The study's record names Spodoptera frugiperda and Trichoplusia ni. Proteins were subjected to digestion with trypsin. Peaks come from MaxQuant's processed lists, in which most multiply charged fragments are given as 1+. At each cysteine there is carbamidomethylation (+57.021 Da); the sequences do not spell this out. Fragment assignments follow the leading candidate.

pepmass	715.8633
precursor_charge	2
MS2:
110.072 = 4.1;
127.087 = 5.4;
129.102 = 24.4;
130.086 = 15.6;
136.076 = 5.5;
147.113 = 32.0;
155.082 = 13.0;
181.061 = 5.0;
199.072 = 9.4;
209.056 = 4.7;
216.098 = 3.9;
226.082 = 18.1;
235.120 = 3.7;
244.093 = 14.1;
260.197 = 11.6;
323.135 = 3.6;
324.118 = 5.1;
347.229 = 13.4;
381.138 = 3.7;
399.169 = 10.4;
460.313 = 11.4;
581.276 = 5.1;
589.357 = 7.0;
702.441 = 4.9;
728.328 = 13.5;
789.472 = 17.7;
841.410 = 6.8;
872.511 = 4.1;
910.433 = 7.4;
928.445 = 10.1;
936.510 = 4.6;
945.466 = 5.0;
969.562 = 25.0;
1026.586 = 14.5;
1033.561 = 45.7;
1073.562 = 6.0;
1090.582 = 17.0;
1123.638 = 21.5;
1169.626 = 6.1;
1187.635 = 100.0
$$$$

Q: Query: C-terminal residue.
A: It is lysine (K).

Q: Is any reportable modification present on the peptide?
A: Yes, the peptide bears oxidation on M6.

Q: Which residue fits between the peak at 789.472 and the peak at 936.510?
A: Taking the difference yields 147.038, in agreement with methionine (M) with oxidation, residue mass 147.035.

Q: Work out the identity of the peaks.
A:
- 147.113: y1
- 260.197: y2
- 347.229: y3
- 460.313: y4
- 589.357: y5
- 702.441: y6
- 789.472: y7
- 936.510: y8
- 1033.561: y9
- 1090.582: y10
- 1187.635: y11
- 244.093: b2
- 129.102: y1-H2O
- 130.086: y1-NH3
- 872.511: y8-CH4SO
- 969.562: y9-CH4SO
- 1026.586: y10-CH4SO
- 1073.562: y10-NH3
- 1123.638: y11-CH4SO
- 1169.626: y11-H2O
- 226.082: b2-H2O
- 323.135: b3-H2O
- 324.118: b3-NH3
- 381.138: b4-NH3
- 216.098: a2
- 127.087: internal PG-CO
- 155.082: internal PG
- 399.169: internal PGPM[+15.9949]

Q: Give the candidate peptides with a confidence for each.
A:
1. ENPGPM[+15.9949]SLELSIK | confident, 99%

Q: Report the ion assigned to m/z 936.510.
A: The m/z 936.510 peak is y8, meaning the last 8 residues (MSLELSIK), charge 1+.

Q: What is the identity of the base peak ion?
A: The peak at m/z 1187.635 is y11: the last 11 residues (PGPMSLELSIK), charge 1+.